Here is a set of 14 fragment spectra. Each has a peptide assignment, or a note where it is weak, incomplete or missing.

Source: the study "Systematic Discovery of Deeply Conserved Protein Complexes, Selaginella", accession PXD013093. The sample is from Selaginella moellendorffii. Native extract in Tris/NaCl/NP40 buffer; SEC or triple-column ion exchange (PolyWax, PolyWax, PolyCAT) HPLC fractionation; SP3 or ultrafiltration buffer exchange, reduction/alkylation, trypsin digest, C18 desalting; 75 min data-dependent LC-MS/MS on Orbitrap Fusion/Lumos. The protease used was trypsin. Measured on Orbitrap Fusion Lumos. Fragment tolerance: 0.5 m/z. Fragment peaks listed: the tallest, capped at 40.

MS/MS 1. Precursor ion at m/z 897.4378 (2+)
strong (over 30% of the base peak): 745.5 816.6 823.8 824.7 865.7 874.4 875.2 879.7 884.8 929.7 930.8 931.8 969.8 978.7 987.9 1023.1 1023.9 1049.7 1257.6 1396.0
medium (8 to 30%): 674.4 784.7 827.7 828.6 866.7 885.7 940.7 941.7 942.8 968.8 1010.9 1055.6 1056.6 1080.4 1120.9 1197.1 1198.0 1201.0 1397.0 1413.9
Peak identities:
865.7: y8
978.7: y9
1049.7: y10
1120.9: y11
674.4: b7
745.5: b8
816.6: b9
929.7: b10
1413.9: b15-H2O
866.7: y8 isotope
Proposed peptide: [Acetyl]-GDAAAFVAAIDQGTTSTR
Match confidence: 60%
Other candidates: none in contention

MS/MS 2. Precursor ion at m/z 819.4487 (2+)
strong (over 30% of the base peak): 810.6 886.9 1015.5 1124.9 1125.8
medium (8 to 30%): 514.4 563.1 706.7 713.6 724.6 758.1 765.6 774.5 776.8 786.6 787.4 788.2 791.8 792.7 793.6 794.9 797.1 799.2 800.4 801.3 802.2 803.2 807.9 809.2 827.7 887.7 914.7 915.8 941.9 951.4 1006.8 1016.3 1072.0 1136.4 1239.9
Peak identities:
713.6: y7
827.7: y9
914.7: y10
1124.9: y12
563.1: y12++
1239.9: y13
514.4: b5
724.6: b7
706.7: b7-H2O or y15++
810.6: precursor-H2O++
915.8: y10 isotope
1125.8: y12 isotope
Proposed peptide: LLTADPISGGGPAEAIR
Match confidence: 90%
Other candidates: none in contention
Calculated mass: 1636.8784 Da
Matched intensity: 39%

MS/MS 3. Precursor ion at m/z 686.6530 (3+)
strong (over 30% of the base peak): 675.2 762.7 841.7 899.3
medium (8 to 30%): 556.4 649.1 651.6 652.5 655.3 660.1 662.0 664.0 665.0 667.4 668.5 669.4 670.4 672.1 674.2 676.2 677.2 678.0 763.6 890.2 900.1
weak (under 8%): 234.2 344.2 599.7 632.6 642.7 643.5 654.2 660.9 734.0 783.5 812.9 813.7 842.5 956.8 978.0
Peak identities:
734.0: y13++
762.7: y14++
812.9: y15++
841.7: y16++
899.3: y17++
655.3: b13-H2O++
234.2: a2
Proposed peptide: NFDGTGGNNHALEHYANVK
Match confidence: 99%
Other candidates: none in contention
Calculated mass: 2056.9351 Da
Matched intensity: 32%

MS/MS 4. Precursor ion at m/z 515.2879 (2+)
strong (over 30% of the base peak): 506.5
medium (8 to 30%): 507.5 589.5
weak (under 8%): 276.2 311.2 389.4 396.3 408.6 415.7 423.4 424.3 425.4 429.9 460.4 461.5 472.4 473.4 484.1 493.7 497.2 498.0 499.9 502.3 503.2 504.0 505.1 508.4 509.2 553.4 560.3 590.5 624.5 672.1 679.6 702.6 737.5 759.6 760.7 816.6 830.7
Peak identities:
276.2: y2
389.4: y3
460.4: y4
589.5: y5
702.6: y6
759.6: y7
830.7: y8
424.3: b5-NH3
553.4: b6-NH3
624.5: b7-NH3
737.5: b8-NH3
506.5: precursor-H2O++
425.4: b5-NH3 isotope
461.5: y4 isotope
590.5: y5 isotope
760.7: y7 isotope
Proposed peptide: QAAGLEALTR
Match confidence: 99%
Other candidates: none in contention
Calculated mass: 1028.5615 Da
Matched intensity: 70%

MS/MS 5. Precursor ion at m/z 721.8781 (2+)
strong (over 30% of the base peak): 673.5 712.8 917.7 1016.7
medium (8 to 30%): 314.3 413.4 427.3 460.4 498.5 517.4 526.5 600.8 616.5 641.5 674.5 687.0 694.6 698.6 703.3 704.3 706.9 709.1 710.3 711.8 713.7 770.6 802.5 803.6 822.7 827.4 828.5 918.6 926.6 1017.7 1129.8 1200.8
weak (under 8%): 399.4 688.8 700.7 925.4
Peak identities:
460.4: y4
517.4: y5
616.5: y6
673.5: y7
802.5: y8
917.7: y9
1016.7: y10
1129.8: y11
1200.8: y12
314.3: b3
427.3: b4
526.5: b5
641.5: b6
770.6: b7
926.6: b9
399.4: a4
498.5: a5
712.8: precursor-H2O++
674.5: y7 isotope
918.6: y9 isotope
1017.7: y10 isotope
Proposed peptide: LEALVDEGVGDVAR
Match confidence: 99%
Other candidates: none in contention
Calculated mass: 1441.7413 Da
Matched intensity: 67%

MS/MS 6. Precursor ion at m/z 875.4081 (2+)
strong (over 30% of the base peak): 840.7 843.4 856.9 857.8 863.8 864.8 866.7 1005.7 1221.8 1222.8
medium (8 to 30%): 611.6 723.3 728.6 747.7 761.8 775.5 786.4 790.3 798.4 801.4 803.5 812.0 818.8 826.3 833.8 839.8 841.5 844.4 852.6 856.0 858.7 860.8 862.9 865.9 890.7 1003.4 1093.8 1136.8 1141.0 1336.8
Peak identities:
1221.8: y10
1336.8: y11
761.8: y12++
866.7: precursor-H2O++
1222.8: y10 isotope
Proposed peptide: NLWDPYGAYEHWAK
Match confidence: 90%
Other candidates: none in contention
Calculated mass: 1748.7947 Da
Matched intensity: 18%

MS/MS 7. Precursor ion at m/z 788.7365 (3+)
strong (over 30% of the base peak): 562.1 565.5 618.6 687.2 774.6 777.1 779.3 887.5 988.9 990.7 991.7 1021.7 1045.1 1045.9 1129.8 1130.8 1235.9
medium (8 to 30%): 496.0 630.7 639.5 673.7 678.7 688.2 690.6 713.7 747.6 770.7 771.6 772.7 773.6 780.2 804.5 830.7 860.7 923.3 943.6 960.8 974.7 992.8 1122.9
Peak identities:
690.6: y6
747.6: y7
804.5: y8
1129.8: y11
565.5: y11++
678.7: y13++
1122.9: b10
562.1: b10++
1235.9: b11
618.6: b11++
1130.8: y11 isotope
Proposed peptide: DIVHSM[Oxidation]NPVLLPDIGGPPDFSK
Match confidence: 90%
Other candidates: none in contention
Calculated mass: 2363.1831 Da
Matched intensity: 28%
From protein: AAA+ ATPase domain-containing protein (SELMODRAFT_430300, D8T8Z1)
Position in protein: 934-955

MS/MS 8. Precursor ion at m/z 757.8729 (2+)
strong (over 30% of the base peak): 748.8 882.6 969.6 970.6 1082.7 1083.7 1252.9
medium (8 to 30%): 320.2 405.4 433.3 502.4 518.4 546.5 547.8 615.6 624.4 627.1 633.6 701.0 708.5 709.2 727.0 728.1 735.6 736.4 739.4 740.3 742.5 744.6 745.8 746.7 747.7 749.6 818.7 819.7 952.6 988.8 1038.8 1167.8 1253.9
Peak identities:
624.4: y5
882.6: y7
969.6: y8
1082.7: y9
1252.9: y11
627.1: y11++
708.5: y12++
320.2: b3
433.3: b4
546.5: b5
633.6: b6
1038.8: b9
1167.8: b10
735.6: y6-H2O
952.6: y8-NH3
615.6: b6-H2O
744.6: b7-H2O
405.4: a4
518.4: a5
748.8: precursor-H2O++
736.4: y6-H2O isotope
970.6: y8 isotope
1083.7: y9 isotope
1253.9: y11 isotope
Proposed peptide: VYGILSEEFENSK
Match confidence: 99%
Other candidates: none in contention
Calculated mass: 1513.7300 Da
Matched intensity: 71%
From protein: 2-oxoglutarate dehydrogenase, mitochondrial (SELMODRAFT_93779, D8RHR0)
Position in protein: 503-515

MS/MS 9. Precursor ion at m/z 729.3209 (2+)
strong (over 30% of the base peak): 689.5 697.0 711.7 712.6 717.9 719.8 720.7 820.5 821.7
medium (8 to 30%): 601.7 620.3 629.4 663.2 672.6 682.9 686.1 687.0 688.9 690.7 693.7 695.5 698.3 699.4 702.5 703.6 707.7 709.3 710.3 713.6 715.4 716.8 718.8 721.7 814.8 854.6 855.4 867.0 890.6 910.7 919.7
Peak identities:
689.5: y6
820.5: y7
620.3: b5-H2O
720.7: precursor-H2O++
Proposed peptide: EDM[Oxidation]FVMTTNPEK
Match confidence: 90%
Other candidates: none in contention
Calculated mass: 1456.6214 Da
Matched intensity: 18%

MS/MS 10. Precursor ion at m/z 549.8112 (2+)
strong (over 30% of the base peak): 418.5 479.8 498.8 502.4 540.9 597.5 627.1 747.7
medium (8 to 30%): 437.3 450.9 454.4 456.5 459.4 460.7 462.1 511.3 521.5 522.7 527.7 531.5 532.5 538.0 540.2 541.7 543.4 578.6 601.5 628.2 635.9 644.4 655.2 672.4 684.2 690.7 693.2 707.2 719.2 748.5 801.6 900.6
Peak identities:
502.4: y4
601.5: y5
672.4: y6
801.6: y7
900.6: y8
450.9: y8++
597.5: b6
540.9: precursor-H2O++
Proposed peptide: VVVEAVPTER
Match confidence: 99%
Other candidates: none in contention
Calculated mass: 1097.6081 Da
Matched intensity: 19%

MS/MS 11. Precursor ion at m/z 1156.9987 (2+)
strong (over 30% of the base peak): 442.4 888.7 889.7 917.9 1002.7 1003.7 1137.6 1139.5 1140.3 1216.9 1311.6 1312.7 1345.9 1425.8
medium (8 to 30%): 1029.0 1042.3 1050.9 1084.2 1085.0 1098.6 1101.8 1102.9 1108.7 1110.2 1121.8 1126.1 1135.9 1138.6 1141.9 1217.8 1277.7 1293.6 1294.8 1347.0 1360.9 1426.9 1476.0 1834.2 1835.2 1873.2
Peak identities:
442.4: y4
888.7: y8
1002.7: y9
1101.8: y10
1216.9: y11
1345.9: y12
1834.2: y16
917.9: y16++
1311.6: b11
1425.8: b12
1293.6: b11-H2O
1294.8: b11-NH3
889.7: y8 isotope
1003.7: y9 isotope
1102.9: y10 isotope
1217.8: y11 isotope
1312.7: b11 isotope
1347.0: y12 isotope
1426.9: b12 isotope
1835.2: y16 isotope
Proposed peptide: YDSNPFDEEDVNPFSDPAVR
Match confidence: 90%
Other candidates: none in contention
Calculated mass: 2311.9869 Da
Matched intensity: 65%

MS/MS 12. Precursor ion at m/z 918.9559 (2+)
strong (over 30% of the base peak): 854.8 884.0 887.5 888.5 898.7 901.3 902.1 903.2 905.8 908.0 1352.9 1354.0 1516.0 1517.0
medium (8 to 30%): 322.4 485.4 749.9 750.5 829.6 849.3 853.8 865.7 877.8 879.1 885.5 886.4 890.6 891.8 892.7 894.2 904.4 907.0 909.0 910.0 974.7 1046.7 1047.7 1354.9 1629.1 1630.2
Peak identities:
1352.9: y12
1516.0: y13
1629.1: y14
322.4: b3
485.4: b4
885.5: b8
910.0: precursor-H2O++
1354.0: y12 isotope
1517.0: y13 isotope
1630.2: y14 isotope
Proposed peptide: AHLYPTSDESLSLFEK
Match confidence: 90%
Other candidates: none in contention
Calculated mass: 1835.8941 Da
Matched intensity: 31%

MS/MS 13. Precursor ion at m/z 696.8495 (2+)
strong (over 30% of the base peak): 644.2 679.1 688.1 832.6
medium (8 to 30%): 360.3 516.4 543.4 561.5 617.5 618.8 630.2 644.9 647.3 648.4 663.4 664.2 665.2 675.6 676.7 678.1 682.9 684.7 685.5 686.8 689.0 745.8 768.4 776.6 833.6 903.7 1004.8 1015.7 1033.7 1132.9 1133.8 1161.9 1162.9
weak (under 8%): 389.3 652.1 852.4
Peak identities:
360.3: y3
516.4: y5
617.5: y6
832.6: y8
903.7: y9
1004.8: y10
1132.9: y11
389.3: b3
561.5: b5
776.6: b7
1033.7: b10
1161.9: b11
543.4: b5-H2O
1015.7: b10-H2O
1133.8: a11
688.1: precursor-H2O++
833.6: y8 isotope
1162.9: b11 isotope
Proposed peptide: M[Oxidation]IQTASQTGVQGR
Match confidence: 99%
Other candidates: none in contention
Calculated mass: 1391.6827 Da
Matched intensity: 52%

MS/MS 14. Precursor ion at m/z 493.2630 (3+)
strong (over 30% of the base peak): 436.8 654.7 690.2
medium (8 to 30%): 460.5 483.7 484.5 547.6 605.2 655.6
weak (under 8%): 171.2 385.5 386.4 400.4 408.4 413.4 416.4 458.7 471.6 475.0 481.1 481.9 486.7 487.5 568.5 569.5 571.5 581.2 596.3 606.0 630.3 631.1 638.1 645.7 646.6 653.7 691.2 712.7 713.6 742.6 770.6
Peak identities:
400.4: y3
742.6: y6
547.6: y9++
605.2: y10++
654.7: y11++
436.8: y11+++
690.2: y12++
460.5: y12+++
171.2: b2
Proposed peptide: VAVDDHVENVKPR
Match confidence: 99%
Other candidates: none in contention
Calculated mass: 1476.7685 Da
Matched intensity: 69%
From protein: Uncharacterized protein (SELMODRAFT_446268, D8SPZ7)